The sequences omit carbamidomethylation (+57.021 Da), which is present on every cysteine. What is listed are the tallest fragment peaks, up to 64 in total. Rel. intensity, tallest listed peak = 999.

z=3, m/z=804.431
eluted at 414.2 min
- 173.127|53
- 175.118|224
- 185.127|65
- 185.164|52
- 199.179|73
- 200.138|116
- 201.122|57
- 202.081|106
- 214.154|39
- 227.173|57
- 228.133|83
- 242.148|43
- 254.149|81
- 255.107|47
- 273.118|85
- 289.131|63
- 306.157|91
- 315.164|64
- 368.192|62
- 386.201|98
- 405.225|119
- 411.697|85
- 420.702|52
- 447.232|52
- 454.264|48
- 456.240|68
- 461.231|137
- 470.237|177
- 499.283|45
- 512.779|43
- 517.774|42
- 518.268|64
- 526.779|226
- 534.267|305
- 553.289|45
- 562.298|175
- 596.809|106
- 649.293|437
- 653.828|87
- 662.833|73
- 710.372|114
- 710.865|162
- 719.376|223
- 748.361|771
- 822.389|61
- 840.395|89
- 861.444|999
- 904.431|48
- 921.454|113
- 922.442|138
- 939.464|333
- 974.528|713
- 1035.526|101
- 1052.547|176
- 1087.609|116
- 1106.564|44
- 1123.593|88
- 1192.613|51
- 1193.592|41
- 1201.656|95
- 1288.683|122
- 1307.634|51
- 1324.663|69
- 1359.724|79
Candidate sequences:
#1 QLLHSCTVIASNLLLVDEVMR	very strong
Bonds covered: 15 of 20 | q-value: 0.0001 | Residues the ladder does not order: Q1-L2, L3-T7
Peak assignments:
  175.118 y1+
  306.157 y2+
  405.225 y3+
  534.267 y4+
  649.293 y5+
  748.361 y6+
  861.444 y7+
  974.528 y8+
  1087.609 y9+
  1201.656 y10+
  1288.683 y11+
  1359.724 y12+
  242.148 b2+
  840.395 b7+
  420.702 b7++
  939.464 b8+
  470.237 b8++
  1052.547 b9+
  526.779 b9++
  1123.593 b10+
  562.298 b10++
  1324.663 b12+
  662.833 b12++
  719.376 b13++
  289.131 y2-NH3+
  822.389 b7-H2O+
  411.697 b7-H2O++
  921.454 b8-H2O+
  922.442 b8-NH3+
  461.231 b8-H2O++
  1035.526 b9-NH3+
  517.774 b9-H2O++
  518.268 b9-NH3++
  1106.564 b10-NH3+
  553.289 b10-H2O++
  1192.613 b11-H2O+
  1193.592 b11-NH3+
  596.809 b11-H2O++
  1307.634 b12-NH3+
  653.828 b12-H2O++
  710.372 b13-H2O++
  710.865 b13-NH3++
  214.154 a2+
  173.127 internal TV-CO
  185.127 internal IA
  199.179 internal LL-CO
  200.138 internal NL-CO
  201.122 internal TV
  202.081 internal SN
  227.173 internal LL
  228.133 internal NL
  255.107 internal ASN-H2O
  273.118 internal ASN
  315.164 internal SNL
  386.201 internal IASN

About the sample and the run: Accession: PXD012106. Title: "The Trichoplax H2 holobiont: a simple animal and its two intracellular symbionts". Taxon: Trichoplax sp. H2. Metaproteomics of whole Trichoplax H2 animals hosting two intracellular bacterial symbionts. Pooled samples of 10 or 30 individuals were analysed to characterise symbiont physiology. No experimental contrast between conditions is designed. Sample details: material: whole animals. enzyme=trypsin. Precursors were fragmented using HCD; instrument: Q Exactive.